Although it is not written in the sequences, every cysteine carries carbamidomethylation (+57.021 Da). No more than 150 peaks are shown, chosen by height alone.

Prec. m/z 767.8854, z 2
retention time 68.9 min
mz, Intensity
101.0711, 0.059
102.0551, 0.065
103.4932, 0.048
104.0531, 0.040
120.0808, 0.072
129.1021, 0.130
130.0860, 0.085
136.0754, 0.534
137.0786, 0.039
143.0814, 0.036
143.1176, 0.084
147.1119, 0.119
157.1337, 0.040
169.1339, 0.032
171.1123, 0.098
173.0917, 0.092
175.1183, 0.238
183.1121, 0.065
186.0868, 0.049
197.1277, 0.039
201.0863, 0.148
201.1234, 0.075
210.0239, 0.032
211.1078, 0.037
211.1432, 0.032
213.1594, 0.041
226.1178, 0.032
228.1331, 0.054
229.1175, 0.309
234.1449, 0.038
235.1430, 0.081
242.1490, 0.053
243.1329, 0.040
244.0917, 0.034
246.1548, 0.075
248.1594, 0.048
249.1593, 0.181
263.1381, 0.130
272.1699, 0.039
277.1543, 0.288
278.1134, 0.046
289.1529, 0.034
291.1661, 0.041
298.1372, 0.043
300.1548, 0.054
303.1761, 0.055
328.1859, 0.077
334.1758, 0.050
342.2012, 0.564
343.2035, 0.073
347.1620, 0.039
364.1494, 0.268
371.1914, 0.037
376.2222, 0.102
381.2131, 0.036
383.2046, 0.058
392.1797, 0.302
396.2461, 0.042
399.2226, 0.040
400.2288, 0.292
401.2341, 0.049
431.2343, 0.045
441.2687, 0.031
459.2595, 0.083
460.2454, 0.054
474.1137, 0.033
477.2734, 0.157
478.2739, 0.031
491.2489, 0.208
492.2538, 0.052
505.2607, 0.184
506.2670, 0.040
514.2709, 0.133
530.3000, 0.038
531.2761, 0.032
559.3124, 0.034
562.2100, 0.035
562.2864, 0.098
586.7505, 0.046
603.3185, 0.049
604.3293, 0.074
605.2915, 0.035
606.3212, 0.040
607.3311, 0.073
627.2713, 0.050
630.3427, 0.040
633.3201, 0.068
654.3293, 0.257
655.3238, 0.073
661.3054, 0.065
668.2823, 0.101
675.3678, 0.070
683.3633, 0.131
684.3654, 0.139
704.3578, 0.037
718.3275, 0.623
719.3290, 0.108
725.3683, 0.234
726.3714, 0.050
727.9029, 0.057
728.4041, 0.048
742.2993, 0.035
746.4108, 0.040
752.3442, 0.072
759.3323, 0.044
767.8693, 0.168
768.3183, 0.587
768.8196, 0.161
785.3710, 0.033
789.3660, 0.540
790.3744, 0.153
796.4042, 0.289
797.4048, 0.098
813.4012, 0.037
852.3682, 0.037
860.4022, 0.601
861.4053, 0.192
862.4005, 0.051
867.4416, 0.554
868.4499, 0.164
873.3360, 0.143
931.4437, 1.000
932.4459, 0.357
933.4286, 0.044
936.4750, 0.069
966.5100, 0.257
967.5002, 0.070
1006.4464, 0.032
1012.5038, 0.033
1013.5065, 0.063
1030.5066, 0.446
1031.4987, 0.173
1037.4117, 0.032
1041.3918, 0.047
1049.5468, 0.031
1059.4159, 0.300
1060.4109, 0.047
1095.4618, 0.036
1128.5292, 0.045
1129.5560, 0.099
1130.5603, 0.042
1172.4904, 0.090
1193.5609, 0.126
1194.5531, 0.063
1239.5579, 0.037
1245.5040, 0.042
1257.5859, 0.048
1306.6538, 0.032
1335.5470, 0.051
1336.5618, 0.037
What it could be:
1) LDLYVAAAGM(ox)NPQR, probability 99%
Theoretical neutral mass: 1533.7610 Da; Precursor mass error: -3.1 ppm; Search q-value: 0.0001; Source protein: Malic enzyme (AXG93_473s1040, A0A176W3M0); Residues: 216-229; Species: Marchantia polymorpha; Residues the ladder does not order: L1-D2
Peaks accounted for: 175.12 is y1, 303.18 is y2, 400.23 is y3, 514.27 is y4, 661.31 is y5, 718.33 is y6, 789.37 is y7, 860.40 is y8, 931.44 is y9, 1030.51 is y10, 1193.56 is y11, 1306.65 is y12, 229.12 is b2, 342.20 is b3, 505.26 is b4, 604.33 is b5, 675.37 is b6, 746.41 is b7, 383.20 is y3-NH3, 654.33 is y6-CH4SO, 725.37 is y7-CH4SO, 796.40 is y8-CH4SO, 867.44 is y9-CH4SO, 966.51 is y10-CH4SO, 211.11 is b2-H2O, 201.12 is a2, 143.08 is internal AA, 143.12 is internal VA-CO, 171.11 is internal VA, 226.12 is internal PQ, 235.14 is internal YV-CO, 242.15 is internal VAA, 249.16 is internal LY-CO, 263.14 is internal YV, 277.15 is internal LY, 334.18 is internal YVA, 376.22 is internal LYV, 392.18 is internal DLY, 491.25 is internal DLYV, 101.07 is imm(Q), 104.05 is imm(M), 136.08 is imm(Y), 137.08 is imm(Y)+i, 343.20 is b3+i, 401.23 is y3+i, 492.25 is internal DLYV+i, 506.27 is b4+i, 719.33 is y6+i, 726.37 is y7-CH4SO+i, 790.37 is y7+i, 797.40 is y8-CH4SO+i, 861.41 is y8+i, 868.45 is y9-CH4SO+i, 932.45 is y9+i

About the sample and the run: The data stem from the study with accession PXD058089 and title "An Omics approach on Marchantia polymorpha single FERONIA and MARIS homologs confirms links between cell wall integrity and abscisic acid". Sample origin: Marchantia polymorpha. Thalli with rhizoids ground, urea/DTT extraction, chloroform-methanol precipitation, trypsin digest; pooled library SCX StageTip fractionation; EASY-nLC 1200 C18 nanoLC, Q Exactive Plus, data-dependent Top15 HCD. Sample details: run type: fraction series; material: thallus with rhizoids; pooled conditions: Tak-1, Tak-2, Mpfer-1, Mpmri-1; extract: strong cation exchange fractionation; fraction: SCX fraction 5. Peptides were produced with trypsin as the protease. The instrument in this experiment was Q Exactive Plus; ions were fragmented by HCD.